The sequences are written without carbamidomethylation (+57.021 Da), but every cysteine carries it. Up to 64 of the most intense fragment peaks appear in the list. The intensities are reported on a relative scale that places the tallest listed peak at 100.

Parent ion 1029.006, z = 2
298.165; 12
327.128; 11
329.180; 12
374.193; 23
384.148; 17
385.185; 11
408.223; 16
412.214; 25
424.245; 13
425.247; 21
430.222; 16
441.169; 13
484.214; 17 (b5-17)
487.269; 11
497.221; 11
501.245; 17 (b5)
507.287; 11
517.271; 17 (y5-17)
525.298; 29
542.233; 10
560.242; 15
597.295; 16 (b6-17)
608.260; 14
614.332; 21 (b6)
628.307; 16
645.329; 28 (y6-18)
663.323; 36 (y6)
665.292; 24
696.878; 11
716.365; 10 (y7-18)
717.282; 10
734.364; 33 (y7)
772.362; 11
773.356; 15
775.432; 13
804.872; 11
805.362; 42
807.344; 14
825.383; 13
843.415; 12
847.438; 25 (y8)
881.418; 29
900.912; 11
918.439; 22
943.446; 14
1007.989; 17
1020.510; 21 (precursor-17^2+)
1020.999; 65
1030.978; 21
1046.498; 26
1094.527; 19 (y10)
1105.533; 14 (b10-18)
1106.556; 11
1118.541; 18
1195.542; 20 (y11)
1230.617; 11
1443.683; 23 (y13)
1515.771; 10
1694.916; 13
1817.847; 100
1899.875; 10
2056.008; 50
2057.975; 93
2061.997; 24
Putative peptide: QLAGMITFTCSLAENVSSK - probable, 90%
Chemical formula: C87H145N23O30S2 | Intensity explained: 24% | Protein: Conserved oligomeric Golgi complex subunit 4 (Cog4, Q8R1U1) | Protein's organism: Mus musculus | Neutral mass: 2055.997 Da | Stretches of unproven order: Q1-M5, T7-F8, C10-S11, E14-K19

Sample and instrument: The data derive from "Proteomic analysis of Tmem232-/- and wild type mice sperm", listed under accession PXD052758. The sample is from Mus musculus. Experimental condition: material: sperm from caudal epididymis; time: 8 weeks old; multiplexed genotypes: Tmem232 knockout and wild type. Cleaved with trypsin. Instrument of acquisition: timsTOF Pro. Processing: isotope clusters collapsed and converted to charge 1; other peaks left as measured.